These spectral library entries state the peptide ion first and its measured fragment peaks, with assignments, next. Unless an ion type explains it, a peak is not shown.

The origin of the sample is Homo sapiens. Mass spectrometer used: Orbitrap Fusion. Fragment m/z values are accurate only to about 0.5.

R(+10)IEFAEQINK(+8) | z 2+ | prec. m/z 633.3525
137.12 86 y(1)-H2O
155.07 29 y(1)
251.12 7 y(2)-H2O
252.13 21 a(2) or y(2)-NH3
269.13 48 y(2)
365.10 11 y(3)-NH3
382.18 18 y(3)
409.24 19 b(3)
556.24 21 b(4)
599.26 8 a(5)
624.53 14 precursor-H2O++
627.33 34 b(5)
628.31 12 b(5) isotope
756.35 71 b(6)
757.34 29 b(6) isotope
856.38 20 a(7)
857.43 16 y(7)
866.35 10 b(7)-H2O
884.39 100 b(7)
885.35 65 b(7) isotope
969.47 50 y(8)-NH3 or a(8)
997.47 28 b(8)
998.47 18 b(8) isotope
1094.49 8 b(9)-NH3
1111.47 20 b(9)
Certainty: 99%